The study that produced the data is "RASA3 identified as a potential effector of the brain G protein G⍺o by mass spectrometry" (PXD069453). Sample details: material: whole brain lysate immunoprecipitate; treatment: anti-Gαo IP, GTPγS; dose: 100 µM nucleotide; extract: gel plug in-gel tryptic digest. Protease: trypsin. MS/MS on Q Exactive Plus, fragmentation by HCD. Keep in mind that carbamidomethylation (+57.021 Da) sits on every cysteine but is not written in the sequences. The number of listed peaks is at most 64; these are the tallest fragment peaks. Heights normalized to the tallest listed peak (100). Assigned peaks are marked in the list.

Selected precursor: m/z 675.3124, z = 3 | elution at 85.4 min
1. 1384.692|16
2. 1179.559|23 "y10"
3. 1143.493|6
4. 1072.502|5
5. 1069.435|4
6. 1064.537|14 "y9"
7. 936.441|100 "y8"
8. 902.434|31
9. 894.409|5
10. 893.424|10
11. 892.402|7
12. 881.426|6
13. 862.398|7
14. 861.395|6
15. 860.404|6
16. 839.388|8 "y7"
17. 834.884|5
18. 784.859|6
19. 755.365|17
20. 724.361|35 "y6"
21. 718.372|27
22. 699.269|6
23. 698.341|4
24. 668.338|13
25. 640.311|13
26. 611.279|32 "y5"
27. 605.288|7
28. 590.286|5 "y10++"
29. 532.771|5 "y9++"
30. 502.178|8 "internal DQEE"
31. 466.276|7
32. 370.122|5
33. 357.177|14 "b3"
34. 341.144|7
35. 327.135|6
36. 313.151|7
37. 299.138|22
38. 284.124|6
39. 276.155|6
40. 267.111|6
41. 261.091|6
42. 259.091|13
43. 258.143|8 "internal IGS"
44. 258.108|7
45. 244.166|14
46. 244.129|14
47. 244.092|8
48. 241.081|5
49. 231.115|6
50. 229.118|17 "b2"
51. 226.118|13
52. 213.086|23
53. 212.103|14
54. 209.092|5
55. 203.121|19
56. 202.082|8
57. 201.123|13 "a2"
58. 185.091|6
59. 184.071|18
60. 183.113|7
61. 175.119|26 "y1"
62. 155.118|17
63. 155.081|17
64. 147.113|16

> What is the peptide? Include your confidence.
LDQEEMVDKPDIGSYER
Est. probability: 99%

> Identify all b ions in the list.
b2 and b3.

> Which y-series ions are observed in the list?
y1, y5, y6, y7, y8, y9 and y10.

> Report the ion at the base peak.
Ion y8 is the peak at m/z 936.441: the last 8 residues (PDIGSYER), charge 1+.

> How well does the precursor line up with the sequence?
Computed m/z 675.3141, giving -2.5 ppm error.